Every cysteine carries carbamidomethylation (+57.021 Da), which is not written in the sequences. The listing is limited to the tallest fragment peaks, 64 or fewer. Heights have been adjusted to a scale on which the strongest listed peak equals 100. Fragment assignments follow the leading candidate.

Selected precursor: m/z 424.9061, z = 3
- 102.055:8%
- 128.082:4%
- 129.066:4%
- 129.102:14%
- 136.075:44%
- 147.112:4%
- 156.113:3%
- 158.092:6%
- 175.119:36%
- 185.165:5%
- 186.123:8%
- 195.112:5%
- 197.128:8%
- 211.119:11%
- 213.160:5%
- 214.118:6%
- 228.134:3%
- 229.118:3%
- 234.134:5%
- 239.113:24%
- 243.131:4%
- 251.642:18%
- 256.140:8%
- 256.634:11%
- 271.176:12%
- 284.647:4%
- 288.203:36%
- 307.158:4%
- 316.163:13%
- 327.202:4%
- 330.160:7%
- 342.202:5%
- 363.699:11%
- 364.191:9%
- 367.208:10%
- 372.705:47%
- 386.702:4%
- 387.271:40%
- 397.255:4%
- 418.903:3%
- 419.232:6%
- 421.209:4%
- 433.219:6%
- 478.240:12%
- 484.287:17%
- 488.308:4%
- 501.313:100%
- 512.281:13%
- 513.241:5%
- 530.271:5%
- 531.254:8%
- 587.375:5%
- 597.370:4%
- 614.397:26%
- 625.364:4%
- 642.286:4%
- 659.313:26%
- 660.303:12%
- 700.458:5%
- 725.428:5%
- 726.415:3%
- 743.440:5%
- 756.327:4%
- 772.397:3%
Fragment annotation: immonium Y = 136.075 | y1-NH3 = 158.092 | y1 = 175.119 | internal VL-CO = 185.165 | internal NV-CO = 186.123 | internal VL = 213.160 | internal NV = 214.118 | internal IN = 228.134 | b2-H2O = 239.113 | y2-NH3 = 271.176 | y2 = 288.203 | internal INV = 327.202 | b5 2+ = 330.160 | b3-H2O = 367.208 | b6 2+ = 386.702 | y3 = 387.271 | precursor-H2O 3+ = 418.903 | precursor-NH3 3+ = 419.232 | y4-NH3 = 484.287 | y4 = 501.313 | b4-H2O = 530.271 | b4-NH3 = 531.254 | y5-NH3 = 597.370 | y5 = 614.397 | b5-NH3 = 642.286 | b5 = 659.313 | y6 = 725.428 | b6 = 772.397
First choice: QQKYE(-18.01)INVLR (60%)
Measured neutral mass: 1271.696 Da

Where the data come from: Species: Homo sapiens. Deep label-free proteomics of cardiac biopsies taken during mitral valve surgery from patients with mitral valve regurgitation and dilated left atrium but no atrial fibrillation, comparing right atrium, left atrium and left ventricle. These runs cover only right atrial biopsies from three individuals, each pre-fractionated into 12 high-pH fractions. Proteins were cut into peptides with trypsin. Instrument: Q Exactive (fragmentation by HCD).